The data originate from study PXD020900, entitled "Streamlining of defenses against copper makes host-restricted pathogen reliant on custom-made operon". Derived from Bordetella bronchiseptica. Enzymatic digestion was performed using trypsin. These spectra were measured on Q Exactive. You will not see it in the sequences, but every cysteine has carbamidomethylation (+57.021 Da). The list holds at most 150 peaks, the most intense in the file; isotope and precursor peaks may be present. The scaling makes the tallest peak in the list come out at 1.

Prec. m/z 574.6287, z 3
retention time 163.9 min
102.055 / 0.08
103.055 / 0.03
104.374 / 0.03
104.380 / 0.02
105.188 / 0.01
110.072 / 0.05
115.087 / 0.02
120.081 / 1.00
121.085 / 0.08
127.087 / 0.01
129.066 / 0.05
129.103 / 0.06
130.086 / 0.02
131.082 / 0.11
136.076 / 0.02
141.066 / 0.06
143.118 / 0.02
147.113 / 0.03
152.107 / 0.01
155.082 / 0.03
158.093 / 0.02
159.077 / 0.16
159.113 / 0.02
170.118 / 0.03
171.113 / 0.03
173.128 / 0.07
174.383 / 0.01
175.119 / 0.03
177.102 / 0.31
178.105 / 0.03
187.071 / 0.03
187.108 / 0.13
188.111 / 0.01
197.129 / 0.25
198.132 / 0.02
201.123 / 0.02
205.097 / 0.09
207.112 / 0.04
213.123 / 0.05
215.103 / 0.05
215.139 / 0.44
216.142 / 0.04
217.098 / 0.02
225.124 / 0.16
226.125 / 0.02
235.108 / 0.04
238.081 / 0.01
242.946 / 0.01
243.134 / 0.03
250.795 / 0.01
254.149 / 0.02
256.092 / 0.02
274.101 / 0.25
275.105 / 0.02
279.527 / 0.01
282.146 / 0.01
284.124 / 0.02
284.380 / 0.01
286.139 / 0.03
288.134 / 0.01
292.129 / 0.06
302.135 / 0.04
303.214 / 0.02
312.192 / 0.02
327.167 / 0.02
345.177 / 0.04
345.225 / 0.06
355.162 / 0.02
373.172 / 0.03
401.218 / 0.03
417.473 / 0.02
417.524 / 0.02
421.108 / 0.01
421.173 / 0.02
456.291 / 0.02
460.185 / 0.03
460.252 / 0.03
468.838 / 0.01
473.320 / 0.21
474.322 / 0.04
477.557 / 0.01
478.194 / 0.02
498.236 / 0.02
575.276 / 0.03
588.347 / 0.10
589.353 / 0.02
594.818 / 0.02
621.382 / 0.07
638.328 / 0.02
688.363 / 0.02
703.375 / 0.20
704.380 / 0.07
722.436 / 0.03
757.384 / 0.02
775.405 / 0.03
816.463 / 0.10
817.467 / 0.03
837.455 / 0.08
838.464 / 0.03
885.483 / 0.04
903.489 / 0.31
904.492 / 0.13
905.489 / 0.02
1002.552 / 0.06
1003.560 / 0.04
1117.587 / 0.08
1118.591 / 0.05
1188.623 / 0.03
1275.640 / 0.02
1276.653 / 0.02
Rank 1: ELGFSADVSIDDGLRK [very strong]
Mass error: +0.6 ppm
Backbone bonds with an ion: 12 of 15
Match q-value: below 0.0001
Protein match: 3-beta hydroxysteroid dehydrogenase/isomerase family protein (L490_4997, A0ABR4RFC8)
Species: Bordetella bronchiseptica
Order not fixed by the main ion series: E1-L2, G3-F4, G13-L14
Labelled peaks:
m/z 102.055: a1
m/z 120.081: immonium F
m/z 121.085: immonium F iso1
m/z 129.103: y1-18
m/z 130.086: y1-17
m/z 131.082: int SA-28
m/z 141.066: int SA-18
m/z 143.118: int LG-28
m/z 147.113: y1
m/z 159.077: int SA
m/z 159.113: int VS-28
m/z 171.113: int LG
m/z 173.128: int SI-28
m/z 177.102: int GF-28
m/z 178.105: int GF-28 iso1
m/z 187.071: int AD
m/z 187.108: int VS
m/z 188.111: int VS iso1
m/z 201.123: int SI
m/z 205.097: int GF
m/z 207.112: int FS-28
m/z 215.103: int DV
m/z 215.139: a2
m/z 216.142: a2 iso1
m/z 217.098: int FS-18
m/z 225.124: b2-18
m/z 226.125: b2-18 iso1
m/z 235.108: int FS
m/z 243.134: b2
m/z 282.146: b3-18
m/z 284.124: int DVS-18
m/z 286.139: int ADV
m/z 292.129: int GFS
m/z 302.135: int DVS
m/z 303.214: y2
m/z 373.172: int SADV
m/z 421.173: int FSAD
m/z 456.291: y4-17
m/z 473.320: y4
m/z 474.322: y4 iso1
m/z 588.347: y5
m/z 589.353: y5 iso1
m/z 594.818: y11^2
m/z 638.328: y12^2
m/z 703.375: y6
m/z 704.380: y6 iso1
m/z 816.463: y7
m/z 817.467: y7 iso1
m/z 885.483: y8-18
m/z 903.489: y8
m/z 904.492: y8 iso1
m/z 905.489: y8 iso2
m/z 1002.552: y9
m/z 1003.560: y9 iso1
m/z 1117.587: y10
m/z 1118.591: y10 iso1
m/z 1188.623: y11